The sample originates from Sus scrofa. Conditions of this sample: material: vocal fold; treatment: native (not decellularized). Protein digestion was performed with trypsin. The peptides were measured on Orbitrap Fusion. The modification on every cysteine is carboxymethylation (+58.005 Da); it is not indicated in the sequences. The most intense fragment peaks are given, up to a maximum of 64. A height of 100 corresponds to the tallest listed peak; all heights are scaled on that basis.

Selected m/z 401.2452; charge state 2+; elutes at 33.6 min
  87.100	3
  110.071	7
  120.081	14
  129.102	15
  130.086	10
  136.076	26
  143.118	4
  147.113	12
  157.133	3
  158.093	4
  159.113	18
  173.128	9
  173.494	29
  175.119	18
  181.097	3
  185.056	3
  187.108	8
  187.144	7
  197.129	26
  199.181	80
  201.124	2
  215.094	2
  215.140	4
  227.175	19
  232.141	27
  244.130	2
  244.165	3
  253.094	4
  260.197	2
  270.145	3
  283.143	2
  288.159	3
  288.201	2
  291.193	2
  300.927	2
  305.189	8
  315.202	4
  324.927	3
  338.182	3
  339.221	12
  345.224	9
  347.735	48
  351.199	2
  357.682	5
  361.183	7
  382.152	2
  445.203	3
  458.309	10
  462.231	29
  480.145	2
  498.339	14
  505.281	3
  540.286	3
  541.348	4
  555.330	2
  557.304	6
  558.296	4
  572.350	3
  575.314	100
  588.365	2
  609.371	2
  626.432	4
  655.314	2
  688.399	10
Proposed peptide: LILTEGR
Est. probability: 98%
Modified residues: none | Calculated mass: 800.4756 Da | Cleavages seen: 6 of 6 | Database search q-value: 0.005 | Stretches of unproven order: none
Ions assigned:
- 175.119: y1
- 232.141: y2
- 361.183: y3
- 462.231: y4
- 575.314: y5
- 288.159: y5^2
- 688.399: y6
- 227.175: b2
- 158.093: y1-NH3
- 445.203: y4-NH3
- 557.304: y5-H2O
- 199.181: a2
- 187.144: int LT-CO
- 197.129: int LT-H2O
- 215.140: int LT